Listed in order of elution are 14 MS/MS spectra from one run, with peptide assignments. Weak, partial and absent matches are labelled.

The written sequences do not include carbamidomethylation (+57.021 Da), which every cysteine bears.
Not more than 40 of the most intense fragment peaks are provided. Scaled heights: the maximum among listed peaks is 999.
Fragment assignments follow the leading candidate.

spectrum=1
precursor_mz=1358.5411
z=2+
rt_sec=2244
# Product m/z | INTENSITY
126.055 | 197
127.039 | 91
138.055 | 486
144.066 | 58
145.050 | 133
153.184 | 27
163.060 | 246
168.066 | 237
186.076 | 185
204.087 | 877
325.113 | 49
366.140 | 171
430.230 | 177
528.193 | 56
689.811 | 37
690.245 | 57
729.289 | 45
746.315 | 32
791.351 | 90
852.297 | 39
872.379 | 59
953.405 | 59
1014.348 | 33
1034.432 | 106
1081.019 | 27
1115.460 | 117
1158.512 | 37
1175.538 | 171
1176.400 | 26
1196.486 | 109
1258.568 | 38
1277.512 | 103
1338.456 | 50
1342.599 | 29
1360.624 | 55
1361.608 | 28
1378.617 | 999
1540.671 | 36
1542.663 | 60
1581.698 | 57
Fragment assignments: -
Best hit: unassigned
Neutral mass: 2715.068 Da

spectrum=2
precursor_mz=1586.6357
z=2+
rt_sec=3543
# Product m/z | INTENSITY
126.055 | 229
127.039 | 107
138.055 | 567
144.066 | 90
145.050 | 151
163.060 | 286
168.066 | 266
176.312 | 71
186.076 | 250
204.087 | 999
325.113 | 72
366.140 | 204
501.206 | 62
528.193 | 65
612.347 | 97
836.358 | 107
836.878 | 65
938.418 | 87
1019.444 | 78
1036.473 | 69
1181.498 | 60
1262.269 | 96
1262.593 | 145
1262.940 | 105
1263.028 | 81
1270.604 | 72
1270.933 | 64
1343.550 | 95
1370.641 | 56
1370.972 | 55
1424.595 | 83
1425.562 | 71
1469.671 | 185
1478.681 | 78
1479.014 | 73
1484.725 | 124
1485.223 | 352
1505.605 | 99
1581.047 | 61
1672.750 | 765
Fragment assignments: -
Best hit: no peptide assigned
Neutral mass: 3171.257 Da

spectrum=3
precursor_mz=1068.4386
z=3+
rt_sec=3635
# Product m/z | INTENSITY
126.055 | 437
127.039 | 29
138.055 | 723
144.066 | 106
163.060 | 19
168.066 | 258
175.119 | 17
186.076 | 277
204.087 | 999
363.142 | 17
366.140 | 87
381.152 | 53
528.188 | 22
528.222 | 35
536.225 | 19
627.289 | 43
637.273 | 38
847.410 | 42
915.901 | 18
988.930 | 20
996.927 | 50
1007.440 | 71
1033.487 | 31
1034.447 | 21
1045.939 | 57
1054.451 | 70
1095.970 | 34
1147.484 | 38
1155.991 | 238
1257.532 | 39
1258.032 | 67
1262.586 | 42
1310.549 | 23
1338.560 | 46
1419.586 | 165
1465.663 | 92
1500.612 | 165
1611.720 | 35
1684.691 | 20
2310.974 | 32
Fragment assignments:
175.12 y1 +R
536.23 y4 +CSN
637.27 y5 +T
847.41 y7 +PI
1007.44 y8 +C
1310.55 y11 +STD
381.15 b3 +NEH
528.22 b4 +F
627.29 b5 +V
363.14 b3-H2O
138.06 oxonium HexNAc fragment
144.07 oxonium HexNAc fragment
168.07 oxonium HexNAc-2H2O
186.08 oxonium HexNAc-H2O
204.09 oxonium HexNAc
366.14 oxonium HexHexNAc
528.19 oxonium Hex2HexNAc
1054.45 Y0^2+
1155.99 Y1^2+
1257.53 Y2^2+
1338.56 Y3^2+
1419.59 Y4^2+
1500.61 Y5^2+
2310.97 Y1
1258.03 Y2^2+ iso1
Best hit: NEHFVGN[Glycan:HexNAc3Hex3]STDCPITCSNR
Match confidence: highly likely
Theoretical neutral mass: 3202.2813 Da; Precursor error: +3.9 ppm; Neutral mass: 3202.294 Da

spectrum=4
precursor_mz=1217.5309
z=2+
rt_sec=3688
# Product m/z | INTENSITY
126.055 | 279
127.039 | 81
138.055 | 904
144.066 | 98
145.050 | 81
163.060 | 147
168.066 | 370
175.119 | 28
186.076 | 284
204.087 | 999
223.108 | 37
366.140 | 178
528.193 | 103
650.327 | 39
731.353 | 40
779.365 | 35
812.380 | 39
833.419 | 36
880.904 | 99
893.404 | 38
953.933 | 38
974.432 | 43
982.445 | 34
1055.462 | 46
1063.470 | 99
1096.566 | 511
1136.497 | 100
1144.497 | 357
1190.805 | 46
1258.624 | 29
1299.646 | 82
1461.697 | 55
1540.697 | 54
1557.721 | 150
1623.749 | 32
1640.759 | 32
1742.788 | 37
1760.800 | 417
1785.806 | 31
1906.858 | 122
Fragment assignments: -
Best hit: not identified
Neutral mass: 2433.047 Da

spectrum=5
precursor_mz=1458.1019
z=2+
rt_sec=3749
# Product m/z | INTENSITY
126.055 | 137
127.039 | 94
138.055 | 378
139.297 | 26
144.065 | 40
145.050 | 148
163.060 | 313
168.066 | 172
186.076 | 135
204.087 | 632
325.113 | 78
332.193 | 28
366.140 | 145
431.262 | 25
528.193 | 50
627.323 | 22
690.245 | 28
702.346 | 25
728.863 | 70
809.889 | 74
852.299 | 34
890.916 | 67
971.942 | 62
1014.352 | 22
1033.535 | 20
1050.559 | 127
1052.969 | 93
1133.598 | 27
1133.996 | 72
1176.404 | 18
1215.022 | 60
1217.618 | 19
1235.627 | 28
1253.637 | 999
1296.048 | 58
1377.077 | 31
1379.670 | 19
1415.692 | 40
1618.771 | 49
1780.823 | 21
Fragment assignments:
332.19 y3 +ANK
431.26 y4 +V
702.35 b7-NH3
138.06 oxonium HexNAc fragment
144.07 oxonium HexNAc fragment
168.07 oxonium HexNAc-2H2O
186.08 oxonium HexNAc-H2O
204.09 oxonium HexNAc
366.14 oxonium HexHexNAc
528.19 oxonium Hex2HexNAc
627.32 Y1^2+
728.86 Y2^2+
809.89 Y3^2+
890.92 Y4^2+
971.94 Y5^2+
1050.56 Y0
1253.64 Y1
1618.77 Y3
1780.82 Y4
Best hit: AFN[Glycan:HexNAc2Hex9]SSLVANK
Match confidence: highly likely
Theoretical neutral mass: 2914.1847 Da; Precursor error: +1.6 ppm; Neutral mass: 2914.189 Da

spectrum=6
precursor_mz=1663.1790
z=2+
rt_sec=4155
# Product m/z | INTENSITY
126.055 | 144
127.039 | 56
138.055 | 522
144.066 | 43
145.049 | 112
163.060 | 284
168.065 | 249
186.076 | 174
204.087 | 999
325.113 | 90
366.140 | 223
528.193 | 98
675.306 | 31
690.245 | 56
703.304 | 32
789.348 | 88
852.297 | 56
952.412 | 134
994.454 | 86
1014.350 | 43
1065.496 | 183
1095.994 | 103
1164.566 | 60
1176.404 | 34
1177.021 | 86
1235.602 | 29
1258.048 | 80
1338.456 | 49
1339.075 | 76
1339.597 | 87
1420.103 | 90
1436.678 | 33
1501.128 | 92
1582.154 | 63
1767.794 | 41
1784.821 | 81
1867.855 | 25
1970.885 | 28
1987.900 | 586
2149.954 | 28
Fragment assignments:
675.31 y5
789.35 y6 +N
952.41 y7 +Y
1065.50 y8 +L
1164.57 y9 +V
1235.60 y10 +A
1436.68 y12 +SN
703.30 b7-NH3
138.06 oxonium HexNAc fragment
144.07 oxonium HexNAc fragment
168.07 oxonium HexNAc-2H2O
186.08 oxonium HexNAc-H2O
204.09 oxonium HexNAc
366.14 oxonium HexHexNAc
528.19 oxonium Hex2HexNAc
994.45 Y1^2+
1095.99 Y2^2+
1177.02 Y3^2+
1258.05 Y4^2+
1339.08 Y5^2+
1784.82 Y0
1987.90 Y1
Best hit: AN[Glycan:HexNAc2Hex7]YSNAVLYNNEEQR
Match confidence: highly likely
Theoretical neutral mass: 3324.3411 Da; Precursor error: +0.7 ppm; Neutral mass: 3324.343 Da

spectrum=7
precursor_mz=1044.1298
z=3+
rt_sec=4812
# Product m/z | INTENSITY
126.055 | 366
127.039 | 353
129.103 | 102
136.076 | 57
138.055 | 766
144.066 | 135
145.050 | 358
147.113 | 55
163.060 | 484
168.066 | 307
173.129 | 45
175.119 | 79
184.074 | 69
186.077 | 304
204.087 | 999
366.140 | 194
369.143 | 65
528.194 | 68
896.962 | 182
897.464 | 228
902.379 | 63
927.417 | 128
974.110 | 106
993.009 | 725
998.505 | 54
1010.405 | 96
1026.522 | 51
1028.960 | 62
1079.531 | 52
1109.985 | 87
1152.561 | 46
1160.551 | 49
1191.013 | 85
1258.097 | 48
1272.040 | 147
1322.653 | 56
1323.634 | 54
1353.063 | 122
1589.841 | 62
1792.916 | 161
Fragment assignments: -
Best hit: none found
Neutral mass: 3129.368 Da

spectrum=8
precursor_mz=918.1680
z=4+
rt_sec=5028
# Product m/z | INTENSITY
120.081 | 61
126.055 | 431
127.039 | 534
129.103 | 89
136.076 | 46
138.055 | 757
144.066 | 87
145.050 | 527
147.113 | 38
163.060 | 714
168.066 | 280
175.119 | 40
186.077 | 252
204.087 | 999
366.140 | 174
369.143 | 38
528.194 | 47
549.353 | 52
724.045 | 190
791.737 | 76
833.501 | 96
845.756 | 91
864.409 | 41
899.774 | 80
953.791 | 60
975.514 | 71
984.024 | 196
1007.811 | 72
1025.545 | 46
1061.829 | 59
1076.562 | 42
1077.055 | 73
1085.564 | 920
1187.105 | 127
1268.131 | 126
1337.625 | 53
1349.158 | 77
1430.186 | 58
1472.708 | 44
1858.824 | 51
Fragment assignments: -
Best hit: no reliable match
Neutral mass: 3668.643 Da

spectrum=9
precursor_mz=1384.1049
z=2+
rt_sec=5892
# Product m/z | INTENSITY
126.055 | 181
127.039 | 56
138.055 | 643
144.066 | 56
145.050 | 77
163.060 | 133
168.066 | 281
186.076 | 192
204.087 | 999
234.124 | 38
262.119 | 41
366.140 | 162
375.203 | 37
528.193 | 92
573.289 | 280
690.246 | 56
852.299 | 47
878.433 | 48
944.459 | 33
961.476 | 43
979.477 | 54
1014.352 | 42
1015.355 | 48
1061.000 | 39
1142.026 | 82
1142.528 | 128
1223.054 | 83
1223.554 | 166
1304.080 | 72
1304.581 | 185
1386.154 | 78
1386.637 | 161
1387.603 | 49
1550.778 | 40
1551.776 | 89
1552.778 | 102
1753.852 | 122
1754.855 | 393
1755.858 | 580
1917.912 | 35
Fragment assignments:
573.29 y5
262.12 b2 +NF
375.20 b3 +I
961.48 b9-NH3
1386.64 b13-H2O
234.12 a2
138.06 oxonium HexNAc fragment
144.07 oxonium HexNAc fragment
168.07 oxonium HexNAc-2H2O
186.08 oxonium HexNAc-H2O
204.09 oxonium HexNAc
366.14 oxonium HexHexNAc
528.19 oxonium Hex2HexNAc
1550.78 Y0
1753.85 Y1
Best hit: NFISN[Glycan:HexNAc2Hex5]TSTIPDDVK
Match confidence: highly likely
Theoretical neutral mass: 2766.1853 Da; Precursor error: +3.6 ppm; Neutral mass: 2766.195 Da

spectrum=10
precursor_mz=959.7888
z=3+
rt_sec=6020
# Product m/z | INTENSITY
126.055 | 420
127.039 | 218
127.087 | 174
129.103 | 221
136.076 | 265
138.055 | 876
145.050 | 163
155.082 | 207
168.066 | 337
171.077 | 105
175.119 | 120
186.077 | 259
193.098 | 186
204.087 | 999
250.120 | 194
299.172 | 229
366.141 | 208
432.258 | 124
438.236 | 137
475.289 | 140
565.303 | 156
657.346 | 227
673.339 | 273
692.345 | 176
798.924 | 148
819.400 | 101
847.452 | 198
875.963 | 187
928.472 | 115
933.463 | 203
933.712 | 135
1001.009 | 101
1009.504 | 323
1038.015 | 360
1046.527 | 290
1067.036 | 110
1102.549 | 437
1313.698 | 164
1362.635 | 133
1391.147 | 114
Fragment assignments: -
Best hit: no reliable match
Neutral mass: 2876.345 Da

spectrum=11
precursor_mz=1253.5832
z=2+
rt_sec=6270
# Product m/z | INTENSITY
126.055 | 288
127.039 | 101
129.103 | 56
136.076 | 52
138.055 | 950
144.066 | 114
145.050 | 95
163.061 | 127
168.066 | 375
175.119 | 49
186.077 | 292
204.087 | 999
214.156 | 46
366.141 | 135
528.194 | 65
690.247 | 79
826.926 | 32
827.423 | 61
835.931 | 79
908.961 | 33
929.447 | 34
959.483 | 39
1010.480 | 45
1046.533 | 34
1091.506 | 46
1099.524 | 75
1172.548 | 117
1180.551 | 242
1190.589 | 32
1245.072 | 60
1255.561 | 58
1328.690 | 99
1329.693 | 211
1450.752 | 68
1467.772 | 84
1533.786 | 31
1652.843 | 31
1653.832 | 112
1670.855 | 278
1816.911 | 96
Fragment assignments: -
Best hit: no confident match
Neutral mass: 2505.152 Da

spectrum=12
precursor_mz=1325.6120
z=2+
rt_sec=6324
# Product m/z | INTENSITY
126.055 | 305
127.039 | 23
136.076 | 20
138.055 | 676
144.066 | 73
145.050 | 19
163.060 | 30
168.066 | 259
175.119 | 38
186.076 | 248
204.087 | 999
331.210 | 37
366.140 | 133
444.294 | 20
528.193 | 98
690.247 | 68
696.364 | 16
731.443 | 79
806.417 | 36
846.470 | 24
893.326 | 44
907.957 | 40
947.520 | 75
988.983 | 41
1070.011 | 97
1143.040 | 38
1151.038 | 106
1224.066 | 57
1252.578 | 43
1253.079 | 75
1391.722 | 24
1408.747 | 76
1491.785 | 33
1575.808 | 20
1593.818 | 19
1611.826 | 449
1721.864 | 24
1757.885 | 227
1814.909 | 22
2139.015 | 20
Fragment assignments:
175.12 y1 +R
331.21 y3 +GV
444.29 y4 +I
731.44 y7 +SSI
846.47 y8 +D
947.52 y9 +T
138.06 oxonium HexNAc fragment
144.07 oxonium HexNAc fragment
168.07 oxonium HexNAc-2H2O
186.08 oxonium HexNAc-H2O
204.09 oxonium HexNAc
366.14 oxonium HexHexNAc
528.19 oxonium Hex2HexNAc
806.42 Y1^2+
907.96 Y2^2+
988.98 Y3^2+
1070.01 Y4^2+
1151.04 Y5^2+
1408.75 Y0
1611.83 Y1
1757.89 Y1+Fuc
1814.91 Y2
2139.02 Y4
136.08 imm Y
Best hit: YANITDSSIIGVR with an N-glycan of about 1241 Da, composition not settled
Match confidence: highly likely
Neutral mass: 2649.209 Da

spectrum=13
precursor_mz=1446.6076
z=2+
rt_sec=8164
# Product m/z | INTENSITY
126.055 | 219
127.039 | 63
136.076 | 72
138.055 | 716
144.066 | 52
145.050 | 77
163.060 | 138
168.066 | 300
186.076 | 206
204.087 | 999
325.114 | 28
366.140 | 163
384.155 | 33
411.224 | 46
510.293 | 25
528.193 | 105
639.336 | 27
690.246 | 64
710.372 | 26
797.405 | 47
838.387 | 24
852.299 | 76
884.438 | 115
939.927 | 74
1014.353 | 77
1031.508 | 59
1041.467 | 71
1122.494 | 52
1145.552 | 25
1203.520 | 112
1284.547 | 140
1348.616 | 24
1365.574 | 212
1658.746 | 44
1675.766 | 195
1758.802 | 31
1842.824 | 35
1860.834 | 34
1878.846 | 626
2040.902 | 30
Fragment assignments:
411.22 y3 +TYK
510.29 y4 +V
639.34 y5 +E
710.37 y6 +A
797.41 y7 +S
884.44 y8 +S
1031.51 y9 +F
1145.55 y10 +N
384.16 b3 +YGY
138.06 oxonium HexNAc fragment
144.07 oxonium HexNAc fragment
168.07 oxonium HexNAc-2H2O
186.08 oxonium HexNAc-H2O
204.09 oxonium HexNAc
366.14 oxonium HexHexNAc
528.19 oxonium Hex2HexNAc
838.39 Y0^2+
939.93 Y1^2+
1041.47 Y2^2+
1122.49 Y3^2+
1203.52 Y4^2+
1284.55 Y5^2+
1675.77 Y0
1878.85 Y1
136.08 imm Y
Best hit: YGYFNFSSAEVTYK, glycosylated (about 1216 Da of glycan, composition uncertain)
Match confidence: highly likely
Neutral mass: 2891.201 Da

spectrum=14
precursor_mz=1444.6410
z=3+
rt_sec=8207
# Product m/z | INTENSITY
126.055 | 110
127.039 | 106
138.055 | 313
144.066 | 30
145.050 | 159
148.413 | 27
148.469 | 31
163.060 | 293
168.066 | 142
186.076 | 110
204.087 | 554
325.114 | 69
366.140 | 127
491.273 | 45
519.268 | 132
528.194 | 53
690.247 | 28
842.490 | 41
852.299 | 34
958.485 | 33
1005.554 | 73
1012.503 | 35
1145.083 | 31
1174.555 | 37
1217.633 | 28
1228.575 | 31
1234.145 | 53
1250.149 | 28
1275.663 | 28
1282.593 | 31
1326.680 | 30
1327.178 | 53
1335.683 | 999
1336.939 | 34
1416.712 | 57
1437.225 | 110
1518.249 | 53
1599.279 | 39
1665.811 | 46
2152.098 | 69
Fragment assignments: -
Best hit: no reliable match
Neutral mass: 4330.901 Da

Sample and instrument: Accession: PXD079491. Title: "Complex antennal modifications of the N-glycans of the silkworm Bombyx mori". organism=Bombyx mori. Conditions of this sample: extract: HILIC glycopeptide enrichment, trypsin in-solution digest. Digestion was done with trypsin. Run on Q Exactive HF, fragmented with HCD.